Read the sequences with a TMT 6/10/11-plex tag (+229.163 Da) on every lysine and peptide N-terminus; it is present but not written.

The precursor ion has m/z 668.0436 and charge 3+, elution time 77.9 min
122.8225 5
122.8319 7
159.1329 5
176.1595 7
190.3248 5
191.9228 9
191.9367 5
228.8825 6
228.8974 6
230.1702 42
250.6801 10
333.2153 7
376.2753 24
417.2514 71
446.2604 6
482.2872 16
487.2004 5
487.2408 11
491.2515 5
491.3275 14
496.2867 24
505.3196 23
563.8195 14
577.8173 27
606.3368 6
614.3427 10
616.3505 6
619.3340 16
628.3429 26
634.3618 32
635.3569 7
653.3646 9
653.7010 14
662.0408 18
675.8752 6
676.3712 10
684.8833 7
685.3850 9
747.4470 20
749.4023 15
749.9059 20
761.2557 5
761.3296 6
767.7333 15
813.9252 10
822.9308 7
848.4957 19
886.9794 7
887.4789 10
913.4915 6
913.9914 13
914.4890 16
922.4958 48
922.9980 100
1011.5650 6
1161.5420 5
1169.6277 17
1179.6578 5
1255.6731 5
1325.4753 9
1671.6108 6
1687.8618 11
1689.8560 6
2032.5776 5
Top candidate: MKDGTYTLEEK
Probability correct: 0.99
Runners-up: none found
Molecular formula: C80[13C]12H151N16[15N]3O27S
Calculated monoisotopic mass: 2001.1061 Da
Error: +1.4 ppm
Matched intensity: 50%
Cleavages seen: 7 of 10
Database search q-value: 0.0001
Taxon: Lacticaseibacillus rhamnosus
Labelled peaks: 230.17 intact tag, 333.22 a1, 376.28 y1, 417.25 b3++, 496.29 b5++, 505.32 y2, 577.82 b6++, 616.35 y3-H2O, 619.33 b7-H2O++, 628.34 b7++, 634.36 y3, 662.04 precursor-H2O+++, 675.88 b8-H2O++, 676.37 b8-NH3++, 684.88 b8++, 685.39 b8++ isotope, 747.45 y4, 749.40 b9++, 749.91 b9++ isotope, 813.93 b10++, 848.50 y5, 1011.57 y6, 1169.63 y8, 1255.67 b7

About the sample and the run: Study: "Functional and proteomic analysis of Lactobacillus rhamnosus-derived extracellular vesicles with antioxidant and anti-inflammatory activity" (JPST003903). Material from Lacticaseibacillus rhamnosus was analysed. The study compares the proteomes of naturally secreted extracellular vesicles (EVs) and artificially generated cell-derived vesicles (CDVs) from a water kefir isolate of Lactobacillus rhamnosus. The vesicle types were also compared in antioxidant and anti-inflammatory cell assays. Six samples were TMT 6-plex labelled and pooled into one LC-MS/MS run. Vesicles lysed in 8 M urea, reduced with DTT, alkylated with iodoacetamide, trypsin digested, C18 desalted, TMT 6-plex labelled and pooled; nano-LC on PepMap C18 50 cm, 180 min gradient, Orbitrap Exploris 480. Sample conditions: strain: BS-Pro-8 (KCTC 15876BP); material: bacterial vesicles (extracellular vesicles and cell-derived vesicles, pooled); method: TMT 6-plex, nano-LC C18, Orbitrap Exploris 480; tmt channels: extracellular vesicles and cell-derived vesicles. Digestion: trypsin. The peptide ions were fragmented by HCD.